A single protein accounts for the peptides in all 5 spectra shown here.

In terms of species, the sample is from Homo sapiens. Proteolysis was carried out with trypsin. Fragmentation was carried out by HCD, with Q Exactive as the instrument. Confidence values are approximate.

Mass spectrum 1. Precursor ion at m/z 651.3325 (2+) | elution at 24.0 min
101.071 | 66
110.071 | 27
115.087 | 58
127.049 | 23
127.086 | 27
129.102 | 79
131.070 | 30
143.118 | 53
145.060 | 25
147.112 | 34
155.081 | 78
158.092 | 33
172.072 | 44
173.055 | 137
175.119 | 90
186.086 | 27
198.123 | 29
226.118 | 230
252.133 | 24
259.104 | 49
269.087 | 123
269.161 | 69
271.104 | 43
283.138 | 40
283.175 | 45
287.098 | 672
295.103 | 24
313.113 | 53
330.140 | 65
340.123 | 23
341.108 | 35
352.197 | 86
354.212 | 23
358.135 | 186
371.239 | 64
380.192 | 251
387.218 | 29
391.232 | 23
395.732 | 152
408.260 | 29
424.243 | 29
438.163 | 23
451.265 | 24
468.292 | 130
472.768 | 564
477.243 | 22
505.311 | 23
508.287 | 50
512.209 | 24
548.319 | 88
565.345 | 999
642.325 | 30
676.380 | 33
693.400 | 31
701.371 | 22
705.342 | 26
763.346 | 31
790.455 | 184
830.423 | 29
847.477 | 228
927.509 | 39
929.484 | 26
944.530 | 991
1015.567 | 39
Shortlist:
- DGNAPGPQPPPVR - almost certain
Peaks accounted for:
| m/z | ion |
|---|---|
| 565.345 | y5 |
| 944.530 | y9 |
| 287.098 | b3 |
| 472.768 | y9++ |
| 380.192 | int. PGPQ |
| 226.118 | int. PQ |
| 847.477 | y8 |
| 358.135 | b4 |
| 790.455 | y7 |
| 395.732 | y7++ |
| 173.055 | b2 |
| 468.292 | y4 |
| 269.087 | b3-H2O |
| 175.119 | y1 |
| 548.319 | y5-NH3 |
| 155.081 | int. PG |
| 101.071 | imm(Q) |
| 330.140 | a4 |
| 371.239 | y3 |
| 508.287 | y10++ |
| 259.104 | a3 |
| 172.072 | int. GN |
| 283.138 | int. NAP |
| 927.509 | y9-NH3 |
| 1015.567 | y10 |
| 341.108 | b4-NH3 |
| 676.380 | y6-NH3 |
| 158.092 | y1-NH3 |
| 693.400 | y6 |
| 642.325 | precursor-H2O++ |
| 424.243 | y8++ |
| 198.123 | int. PQ-CO |
| 387.218 | y7-NH3++ |
| 127.086 | int. PG-CO |
| 186.086 | int. NA |
| 145.060 | a2 |
| 252.133 | int. PGP |
| 451.265 | y4-NH3 |
| 512.209 | b6 |
| 438.163 | b5-NH3 |
| 340.123 | b4-H2O |
| 391.232 | int. PPPV |
| 354.212 | y3-NH3 |
| 477.243 | int. PGPQP |

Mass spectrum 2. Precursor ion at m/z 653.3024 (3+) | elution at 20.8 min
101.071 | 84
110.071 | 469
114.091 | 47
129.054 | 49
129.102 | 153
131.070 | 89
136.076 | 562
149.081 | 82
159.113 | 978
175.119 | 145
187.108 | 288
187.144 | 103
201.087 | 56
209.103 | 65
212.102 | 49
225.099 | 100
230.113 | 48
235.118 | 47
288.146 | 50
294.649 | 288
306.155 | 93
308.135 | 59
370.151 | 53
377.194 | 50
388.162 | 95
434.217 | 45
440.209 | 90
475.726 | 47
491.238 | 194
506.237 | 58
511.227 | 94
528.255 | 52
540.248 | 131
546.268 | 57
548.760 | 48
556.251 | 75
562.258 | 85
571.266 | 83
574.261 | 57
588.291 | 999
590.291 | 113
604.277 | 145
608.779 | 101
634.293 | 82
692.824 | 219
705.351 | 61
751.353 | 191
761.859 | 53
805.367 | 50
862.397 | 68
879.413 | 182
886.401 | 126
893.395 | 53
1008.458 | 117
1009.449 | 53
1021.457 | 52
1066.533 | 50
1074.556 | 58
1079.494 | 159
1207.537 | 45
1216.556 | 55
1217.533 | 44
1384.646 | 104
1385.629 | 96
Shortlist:
- SVYSHPAHAEQYPGGMAR - almost certain
Peaks accounted for:
| m/z | ion |
|---|---|
| 588.291 | y6 |
| 159.113 | a2 |
| 136.076 | imm(Y) |
| 110.071 | imm(H) |
| 187.108 | b2 |
| 294.649 | y6++ |
| 692.824 | y13++ |
| 491.238 | y5 |
| 751.353 | y7 |
| 879.413 | b8 |
| 1079.494 | b10 |
| 175.119 | y1 |
| 604.277 | b11++ |
| 540.248 | b10++ |
| 886.401 | y16++ |
| 1008.458 | y9 |
| 1384.646 | y13 |
| 608.779 | y11++ |
| 225.099 | int. SH |
| 388.162 | int. YSH |
| 306.155 | int. HPA |
| 440.209 | b8++ |
| 101.071 | imm(Q) |
| 571.266 | y6-NH3 |
| 634.293 | int. PAHAEQ |
| 556.251 | b5-H2O |
| 209.103 | int. AH |
| 506.237 | int. PAHAE |
| 574.261 | b5 |
| 546.268 | a5 |
| 201.087 | int. AE |
| 1216.556 | y11 |
| 370.151 | int. YSH-H2O |
| 377.194 | y3 |
| 212.102 | int. PGG |
| 235.118 | int. HP |
| 475.726 | b9++ |
| 434.217 | y4 |
| 1207.537 | b11 |

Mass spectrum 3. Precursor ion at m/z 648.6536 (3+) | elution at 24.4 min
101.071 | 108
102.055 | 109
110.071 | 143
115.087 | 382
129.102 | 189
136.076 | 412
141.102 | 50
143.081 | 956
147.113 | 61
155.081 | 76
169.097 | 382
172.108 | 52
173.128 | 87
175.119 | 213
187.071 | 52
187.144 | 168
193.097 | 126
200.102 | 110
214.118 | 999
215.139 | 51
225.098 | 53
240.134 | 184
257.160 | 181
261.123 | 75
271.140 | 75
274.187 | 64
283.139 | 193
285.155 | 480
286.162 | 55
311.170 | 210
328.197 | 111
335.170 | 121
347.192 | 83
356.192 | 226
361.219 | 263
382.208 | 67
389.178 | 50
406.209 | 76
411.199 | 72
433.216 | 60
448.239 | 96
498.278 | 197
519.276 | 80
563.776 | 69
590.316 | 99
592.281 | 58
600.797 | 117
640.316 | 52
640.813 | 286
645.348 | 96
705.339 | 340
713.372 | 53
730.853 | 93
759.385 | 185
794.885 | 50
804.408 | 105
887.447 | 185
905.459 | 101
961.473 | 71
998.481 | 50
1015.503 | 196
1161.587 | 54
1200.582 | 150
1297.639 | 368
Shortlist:
- AAAAAAGYPGQQQNFHSVR - almost certain
Peaks accounted for:
| m/z | ion |
|---|---|
| 214.118 | b3 |
| 143.081 | b2 |
| 285.155 | b4 |
| 136.076 | imm(Y) |
| 115.087 | a2 |
| 1297.639 | y11 |
| 640.813 | y11-NH3++ |
| 361.219 | y3 |
| 356.192 | b5 |
| 175.119 | y1 |
| 498.278 | y4 |
| 1015.503 | y8 |
| 283.139 | int. PGQ |
| 759.385 | y6 |
| 887.447 | y7 |
| 257.160 | y2-NH3 |
| 1200.582 | y10 |
| 110.071 | imm(H) |
| 600.797 | y10++ |
| 328.197 | a5 |
| 200.102 | int. AAG |
| 101.071 | imm(Q) |
| 645.348 | y5 |
| 730.853 | y12++ |
| 155.081 | int. PG |
| 261.123 | int. YP |
| 271.140 | int. AAAG |
| 411.199 | int. PGQQ |
| 563.776 | y9-NH3++ |
| 274.187 | y2 |
| 592.281 | y10-NH3++ |
| 225.098 | int. HS |
| 640.316 | y11-H2O++ |
| 172.108 | y3-H2O++ |
| 794.885 | y14++ |
| 998.481 | y8-NH3 |

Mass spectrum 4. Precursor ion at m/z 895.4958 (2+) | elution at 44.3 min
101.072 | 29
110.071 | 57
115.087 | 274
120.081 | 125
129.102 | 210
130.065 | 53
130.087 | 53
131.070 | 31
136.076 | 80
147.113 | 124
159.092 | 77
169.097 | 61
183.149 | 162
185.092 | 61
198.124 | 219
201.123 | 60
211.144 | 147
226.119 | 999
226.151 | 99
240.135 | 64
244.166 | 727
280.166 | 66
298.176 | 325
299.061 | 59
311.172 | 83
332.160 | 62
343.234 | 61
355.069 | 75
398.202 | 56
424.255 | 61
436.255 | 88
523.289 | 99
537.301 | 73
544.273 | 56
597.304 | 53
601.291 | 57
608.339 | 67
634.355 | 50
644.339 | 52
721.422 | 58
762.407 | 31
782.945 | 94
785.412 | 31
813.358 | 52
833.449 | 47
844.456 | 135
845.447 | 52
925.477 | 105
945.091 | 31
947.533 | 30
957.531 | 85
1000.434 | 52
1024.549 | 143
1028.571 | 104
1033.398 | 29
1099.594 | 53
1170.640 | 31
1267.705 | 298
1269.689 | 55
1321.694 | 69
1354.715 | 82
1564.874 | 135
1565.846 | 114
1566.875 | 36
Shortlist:
- PQPLSPAAALGSGSAAAVPK - almost certain
Peaks accounted for:
| m/z | ion |
|---|---|
| 226.119 | b2 |
| 244.166 | y2 |
| 298.176 | int. PLS |
| 1267.705 | y15 |
| 198.124 | a2 |
| 129.102 | y1-H2O |
| 183.149 | int. PL-CO |
| 211.144 | int. PL |
| 844.456 | y10 |
| 1564.874 | y18 |
| 147.113 | y1 |
| 1028.571 | y12 |
| 523.289 | b5 |
| 782.945 | y18++ |
| 436.255 | b4 |
| 957.531 | y11 |
| 311.172 | int. PAAA |
| 1354.715 | y16 |
| 537.301 | int. PLSPAA |
| 280.166 | int. PLS-H2O |
| 240.135 | int. PAA |
| 424.255 | int. PAAAL |
| 185.092 | int. SP |
| 343.234 | y3 |
| 169.097 | int. PA |
| 201.123 | int. LS |
| 130.087 | y1-NH3 |
| 1099.594 | y13 |
| 634.355 | y15++ |
| 833.449 | b9 |
| 1170.640 | y14 |
| 762.407 | b8 |
| 101.072 | imm(Q) |

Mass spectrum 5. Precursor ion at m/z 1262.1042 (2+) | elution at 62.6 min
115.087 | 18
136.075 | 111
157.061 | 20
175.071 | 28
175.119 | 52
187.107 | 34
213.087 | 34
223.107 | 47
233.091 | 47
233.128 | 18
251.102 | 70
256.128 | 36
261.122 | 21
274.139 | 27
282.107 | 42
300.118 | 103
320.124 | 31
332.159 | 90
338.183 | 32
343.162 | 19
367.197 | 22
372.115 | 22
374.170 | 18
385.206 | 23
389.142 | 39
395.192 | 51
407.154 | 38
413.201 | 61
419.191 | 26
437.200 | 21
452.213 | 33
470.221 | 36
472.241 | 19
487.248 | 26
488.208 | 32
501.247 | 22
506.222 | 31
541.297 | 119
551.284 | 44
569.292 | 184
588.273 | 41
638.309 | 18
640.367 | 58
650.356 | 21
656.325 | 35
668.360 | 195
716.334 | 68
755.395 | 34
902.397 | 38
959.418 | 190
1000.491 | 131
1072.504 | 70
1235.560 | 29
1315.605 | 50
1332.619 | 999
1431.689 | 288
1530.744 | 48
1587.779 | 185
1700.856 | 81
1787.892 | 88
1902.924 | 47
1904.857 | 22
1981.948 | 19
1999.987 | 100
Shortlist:
- YSVSSPN[+0.9840]SLGVVPYLGGEQSYYR - almost certain
Peaks accounted for:
| m/z | ion |
|---|---|
| 1332.619 | y11 |
| 1431.689 | y12 |
| 959.418 | y8 |
| 1587.779 | y14 |
| 569.292 | int. PN[+0.9840]SLGV |
| 1000.491 | y18++ |
| 136.075 | imm(Y) |
| 300.118 | int. SPN[+0.9840] |
| 1999.987 | y18 |
| 332.159 | b3-H2O |
| 1787.892 | y16 |
| 1700.856 | y15 |
| 1072.504 | y9 |
| 251.102 | b2 |
| 716.334 | y5 |
| 413.201 | int. PN[+0.9840]SL |
| 175.119 | y1 |
| 1315.605 | y11-NH3 |
| 1530.744 | y13 |
| 1902.924 | y17 |
| 223.107 | a2 |
| 233.091 | b2-H2O |
| 282.107 | int. SPN[+0.9840]-H2O |
| 588.273 | y4 |
| 902.397 | y7 |
| 470.221 | int. PN[+0.9840]SLG |
| 256.128 | int. SVS-H2O |
| 187.107 | int. SV |
| 213.087 | int. PN[+0.9840] |
| 338.183 | y2 |
| 506.222 | b5-H2O |
| 1235.560 | y10 |
| 175.071 | int. SS |
| 274.139 | int. SVS |
| 419.191 | b4-H2O |
| 501.247 | y3 |
| 437.200 | b4 |
| 261.122 | int. PY |
| 157.061 | int. SS-H2O |
| 1981.948 | y18-H2O |
| 233.128 | int. PY-CO |

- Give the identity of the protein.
  Forkhead box protein C1 (FOXC1, Q12948).

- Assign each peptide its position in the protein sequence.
  YSVSSPNSLGVVPYLGGEQSYYR (5-27), SVYSHPAHAEQYPGGMAR (45-62), DGNAPGPQPPPVR (210-222), PQPLSPAAALGSGSAAAVPK (237-256), AAAAAAGYPGQQQNFHSVR (490-508).

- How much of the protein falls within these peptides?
  17% (93 of 553 residues).